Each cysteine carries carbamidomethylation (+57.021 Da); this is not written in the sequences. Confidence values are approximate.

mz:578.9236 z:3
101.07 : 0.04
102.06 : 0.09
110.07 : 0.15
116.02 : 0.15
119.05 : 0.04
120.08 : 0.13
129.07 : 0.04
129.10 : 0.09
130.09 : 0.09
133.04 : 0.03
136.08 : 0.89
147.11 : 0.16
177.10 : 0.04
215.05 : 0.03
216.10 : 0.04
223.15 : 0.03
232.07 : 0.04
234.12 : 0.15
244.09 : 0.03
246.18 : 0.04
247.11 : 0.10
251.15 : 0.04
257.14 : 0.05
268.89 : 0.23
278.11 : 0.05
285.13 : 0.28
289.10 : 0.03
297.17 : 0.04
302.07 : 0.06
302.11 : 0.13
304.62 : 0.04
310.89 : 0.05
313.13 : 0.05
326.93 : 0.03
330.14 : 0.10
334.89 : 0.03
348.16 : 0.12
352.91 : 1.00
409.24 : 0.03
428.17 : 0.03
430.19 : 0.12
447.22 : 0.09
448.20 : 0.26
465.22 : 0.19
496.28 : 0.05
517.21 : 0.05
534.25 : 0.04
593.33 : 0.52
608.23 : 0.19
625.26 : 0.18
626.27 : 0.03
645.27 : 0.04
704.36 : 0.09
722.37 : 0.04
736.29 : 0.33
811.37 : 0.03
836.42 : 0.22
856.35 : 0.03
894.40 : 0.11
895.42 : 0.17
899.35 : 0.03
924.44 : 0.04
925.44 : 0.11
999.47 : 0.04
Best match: HFYCQYNEPSYVK
Confidence: 0.99
Modifications: only the fixed ones
Elemental formula: C80H107N19O23S
Bond coverage: 11 of 12
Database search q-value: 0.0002
Measured neutral mass: 1733.749 Da
Residues whose order the peaks leave open: H1-F2
Explained peaks: 101.07 is immonium Q, 102.06 is immonium E, 110.07 is immonium H, 120.08 is immonium F, 129.10 is y1-H2O, 130.09 is y1-NH3, 133.04 is immonium C(cam), 136.08 is immonium Y, 147.11 is y1, 216.10 is internal-NE-CO, 244.09 is internal-NE, 246.18 is y2, 257.14 is a2, 278.11 is internal-YN, 285.13 is b2, 289.10 is internal-CQ, 297.17 is y5++, 304.62 is b4++, 330.14 is internal-PSY-H2O, 348.16 is internal-PSY, 409.24 is y3, 430.19 is b3-H2O, 447.22 is internal-PSYV, 448.20 is b3, 496.28 is y4, 593.33 is y5, 608.23 is b4, 704.36 is y6-H2O, 722.37 is y6, 736.29 is b5, 836.42 is y7, 899.35 is b6, 999.47 is y8

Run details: The sample comes from Arabidopsis thaliana. The enzyme used for digestion was trypsin. The instrument in this experiment was Q Exactive HF; ions were fragmented by HCD.